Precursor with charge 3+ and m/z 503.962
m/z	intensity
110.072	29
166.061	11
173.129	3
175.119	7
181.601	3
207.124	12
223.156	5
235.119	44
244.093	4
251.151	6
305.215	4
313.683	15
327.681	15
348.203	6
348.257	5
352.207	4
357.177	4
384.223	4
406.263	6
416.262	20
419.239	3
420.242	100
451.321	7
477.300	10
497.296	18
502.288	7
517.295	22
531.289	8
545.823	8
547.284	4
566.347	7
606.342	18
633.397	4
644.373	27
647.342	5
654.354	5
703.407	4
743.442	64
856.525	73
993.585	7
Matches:
1. [TMTpro]-DPHLVLDQLR	high
Modified residues: a TMTpro tag on the N-terminus; Monoisotopic mass: 1508.8636 Da; Bond coverage: 8 of 9; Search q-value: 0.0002; Measured neutral mass: 1508.864 Da; Termini: one end was not made by the enzyme
Assigned peaks: 175.119 [y1] | 416.262 [y3] | 531.289 [y4] | 644.373 [y5] | 743.442 [y6] | 856.525 [y7] | 993.585 [y8] | 497.296 [y8++] | 545.823 [y9++] | 420.242 [b1] | 517.295 [b2] | 654.354 [b3] | 327.681 [b3++] | 384.223 [b4++] | 313.683 [y5-H2O++] | 207.124 [PH-CO internal] | 223.156 [HL-CO internal] | 235.119 [PH internal] | 244.093 [DQ internal] | 251.151 [HL internal] | 348.203 [PHL internal] | 357.177 [LDQ internal] | 110.072 [H immonium] | 305.215 [cleaved tag]

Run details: Source organism: Mus musculus. The sample: multiplex: pooled TMTpro-16plex channels of mixed experimental conditions. The digest was prepared with trypsin. Measured on Orbitrap Eclipse (HCD).